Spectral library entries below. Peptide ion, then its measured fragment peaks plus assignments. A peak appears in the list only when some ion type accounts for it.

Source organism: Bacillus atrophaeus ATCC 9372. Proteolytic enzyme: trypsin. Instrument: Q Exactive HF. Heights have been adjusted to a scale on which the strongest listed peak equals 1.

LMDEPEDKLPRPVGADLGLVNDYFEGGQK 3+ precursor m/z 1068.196
245.0764 (0.30)[int DE]  245.1307 (0.28)[b2]  332.1930 (0.14)[y3]  342.1309 (0.26)[int DEP]
360.1570 (0.58)[b3]  389.2135 (0.58)[y4]  461.2072 (0.14)[a4]  470.2251 (0.14)[int PEDK]
489.1997 (0.35)[b4]  518.2567 (0.26)[y5]  665.3246 (0.27)[y6]  828.3842 (0.64)[y7]
830.3250 (0.21)[b7]  873.4305 (0.12)[b16-H2O++]  882.4365 (0.46)[b16++]  938.9759 (0.12)[b17++]
943.4266 (0.24)[y8]  948.4713 (0.18)[y26+++]  958.4162 (0.17)[b8]  986.8164 (0.22)[y27+++]
1024.0189 (0.18)[b19++]  1053.4910 (0.13)[b9-H2O]  1057.4529 (0.58)[y9]  1058.0292 (0.11)[y20-NH3++]
1062.1812 (0.14)[parent-H2O+++]  1066.5442 (0.74)[y20++]  1071.5033 (0.28)[b9]  1073.5431 (0.16)[b20++]
1123.0784 (0.34)[y21++]  1156.5317 (0.41)[y10]  1187.1534 (0.41)[y22++]  1188.1172 (0.54)[b22++]
1244.6251 (0.21)[y23++]  1269.5974 (0.13)[y11]  1326.6278 (0.30)[y12]  1348.6769 (0.14)[y25-H2O++]
1357.6777 (1.00)[y25++]  1407.6583 (0.14)[b25++]  1422.7041 (0.18)[y13-NH3]  1439.7203 (0.43)[y13]
1479.7058 (0.28)[y27++]
Estimated confidence: 0.99

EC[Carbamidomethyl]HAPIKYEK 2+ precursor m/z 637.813
110.0714 (0.42)[H immonium]  129.1022 (0.39)[y1-H2O]  147.1129 (0.36)[y1]  209.1034 (0.28)[int HA]
409.1272 (0.48)[b3-H2O]  427.1387 (0.52)[b3]  439.2173 (0.32)[y3]  493.2772 (0.46)[y8++]
498.1782 (0.37)[b4]  628.8102 (0.96)[parent-H2O++]  777.4455 (1.00)[y6]  848.4861 (0.47)[y7]
985.5380 (0.28)[y8]  986.5400 (0.29)[y8 isotope]
Estimated confidence: 0.99

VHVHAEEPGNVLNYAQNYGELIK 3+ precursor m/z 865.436
228.1339 (0.08)[int LN]  237.1340 (0.17)[b2]  250.1172 (0.10)[int NY-CO]  260.1956 (0.07)[y2]
269.1234 (0.23)[int PGN]  278.1138 (0.07)[int NY]  336.2021 (0.10)[b3]  368.1919 (0.10)[int PGNV]
373.2800 (0.08)[y3]  467.1857 (0.06)[int HAEE]  473.2624 (0.07)[b4]  478.7331 (0.07)[b9++]
526.7455 (0.06)[b10-H2O++]  527.2431 (0.06)[b10-NH3++]  535.7526 (1.00)[b10++]  544.2964 (0.09)[b5]
559.3481 (0.21)[y5]  576.2858 (0.08)[b11-H2O++]  576.7810 (0.08)[b11-NH3++]  585.2871 (0.60)[b11++]
641.8262 (0.12)[b12++]  673.3383 (0.11)[b6]  690.3428 (0.06)[b13-NH3++]  698.8533 (0.11)[b13++]
722.4028 (0.17)[y6]  780.3779 (0.10)[b14++]  802.3827 (0.68)[b7]  836.4503 (0.27)[y7]
859.4219 (0.07)[parent-H2O+++]  947.4792 (0.20)[y8-NH3]  956.4453 (0.11)[b9]  964.5091 (0.27)[y8]
1035.5435 (0.60)[y9]  1070.5000 (0.43)[b10]  1141.5654 (0.07)[a11]  1169.5662 (0.29)[b11]
1198.6129 (0.31)[y10]  1282.6370 (0.14)[b12]  1295.6188 (0.14)[y11-NH3]  1312.6521 (0.49)[y11]
1396.6929 (0.05)[b13]  1408.6941 (0.06)[y12-NH3]  1425.7476 (0.21)[y12]
Estimated confidence: 0.99